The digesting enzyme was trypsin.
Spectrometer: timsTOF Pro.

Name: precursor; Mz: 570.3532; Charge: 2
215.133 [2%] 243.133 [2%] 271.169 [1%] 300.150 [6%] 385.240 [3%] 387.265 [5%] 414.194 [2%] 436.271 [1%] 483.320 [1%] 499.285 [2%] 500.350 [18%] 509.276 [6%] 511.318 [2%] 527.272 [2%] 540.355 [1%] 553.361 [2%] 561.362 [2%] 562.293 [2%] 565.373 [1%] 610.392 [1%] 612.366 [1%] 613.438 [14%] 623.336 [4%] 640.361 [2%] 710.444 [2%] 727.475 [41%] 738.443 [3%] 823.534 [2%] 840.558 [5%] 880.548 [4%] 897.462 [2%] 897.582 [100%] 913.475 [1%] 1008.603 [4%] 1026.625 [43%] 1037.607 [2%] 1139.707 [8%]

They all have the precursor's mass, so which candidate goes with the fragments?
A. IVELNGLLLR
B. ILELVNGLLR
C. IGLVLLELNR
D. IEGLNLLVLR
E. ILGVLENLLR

Answer: D (IEGLNLLVLR). Matched b and y ion counts: 1 for A, 1 for B, 1 for C, 11 for D and 1 for E.

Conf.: 99%
Explained peaks: y8 at 897.582 | y9 at 1026.625 | y6 at 727.475 | y4 at 500.350 | y5 at 613.438 | precursor at 1139.707 | b5-H2O at 509.276 | b3 at 300.150 | y7 at 840.558 | y3 at 387.265 | b6-NH3 at 623.336 | y9-H2O at 1008.603 | y8-NH3 at 880.548 | y7-NH3 at 823.534 | b6 at 640.361 | int. EGLN at 414.194 | b2 at 243.133 | b5 at 527.272 | a5 at 499.285 | a2 at 215.133 | y6-NH3 at 710.444 | precursor-H2O^2 at 561.362 | a6 at 612.366 | y2-NH3 at 271.169 | y4-NH3 at 483.320